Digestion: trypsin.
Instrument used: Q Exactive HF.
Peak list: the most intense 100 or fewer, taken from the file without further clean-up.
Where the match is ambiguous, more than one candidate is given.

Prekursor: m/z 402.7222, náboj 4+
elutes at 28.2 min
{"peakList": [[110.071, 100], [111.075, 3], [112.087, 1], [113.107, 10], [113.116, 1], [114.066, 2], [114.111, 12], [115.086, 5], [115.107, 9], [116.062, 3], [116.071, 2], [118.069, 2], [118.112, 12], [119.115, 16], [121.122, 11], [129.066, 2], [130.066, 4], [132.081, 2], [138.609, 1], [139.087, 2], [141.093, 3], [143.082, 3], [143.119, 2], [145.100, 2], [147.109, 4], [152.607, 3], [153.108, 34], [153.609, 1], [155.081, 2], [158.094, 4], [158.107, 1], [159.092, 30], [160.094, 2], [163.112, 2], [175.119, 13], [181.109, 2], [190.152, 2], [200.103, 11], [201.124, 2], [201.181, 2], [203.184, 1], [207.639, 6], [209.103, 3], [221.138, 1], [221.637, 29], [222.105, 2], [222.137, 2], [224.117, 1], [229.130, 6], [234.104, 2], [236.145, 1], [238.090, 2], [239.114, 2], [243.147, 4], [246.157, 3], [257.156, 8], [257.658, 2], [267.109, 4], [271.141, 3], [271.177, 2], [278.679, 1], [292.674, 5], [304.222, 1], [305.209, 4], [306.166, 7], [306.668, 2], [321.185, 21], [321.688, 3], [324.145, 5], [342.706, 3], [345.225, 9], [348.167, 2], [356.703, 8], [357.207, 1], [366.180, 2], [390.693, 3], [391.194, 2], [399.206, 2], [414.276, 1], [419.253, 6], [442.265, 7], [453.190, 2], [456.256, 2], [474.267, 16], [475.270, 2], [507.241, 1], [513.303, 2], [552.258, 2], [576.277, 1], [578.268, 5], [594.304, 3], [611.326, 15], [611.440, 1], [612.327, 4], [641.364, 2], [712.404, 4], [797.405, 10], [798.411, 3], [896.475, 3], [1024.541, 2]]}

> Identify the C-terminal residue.
R = arginine.

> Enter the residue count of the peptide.
12 residues long.

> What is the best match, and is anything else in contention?
(itraq8)-HAAGAVWHEVAR, probability 99%

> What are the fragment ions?
imm H: 110.071
imm H isotope: 111.075
imm R-NH3: 112.087
tag reporter: 113.107
tag reporter: 113.116
tag reporter: 114.111
int AA-CO: 115.086
tag reporter: 115.107
tag reporter: 118.112
tag reporter: 119.115
tag reporter: 121.122
int AG: 129.066
int AA: 143.082
y1-NH3: 158.094
imm W: 159.092
imm W isotope: 160.094
y1: 175.119
int AAG: 200.103
b1^2: 221.637
b1^2 isotope: 222.137
y2-NH3: 229.130
int HE-CO: 239.114
y2: 246.157
b2^2: 257.156
b2^2 isotope: 257.658
int HE: 267.109
int AAGA: 271.141
b3^2: 292.674
y5^2: 306.166
y5^2 isotope: 306.668
b4^2: 321.185
b4^2 isotope: 321.688
int WH: 324.145
y3: 345.225
b5^2: 356.703
b5^2 isotope: 357.207
y6-NH3^2: 390.693
y6-NH3^2 isotope: 391.194
y6^2: 399.206
a1: 414.276
b1: 442.265
int WHE: 453.190
y4-H2O: 456.256
y4: 474.267
y4 isotope: 475.270
b2: 513.303
int VWHE: 552.258
y5-NH3: 594.304
y5: 611.326
y5 isotope: 612.327
b4: 641.364
b5: 712.404
y6: 797.405
y6 isotope: 798.411
y7: 896.475
y9: 1024.541

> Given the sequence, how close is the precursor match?
We calculate m/z 402.7232, so the error is -2.4 ppm.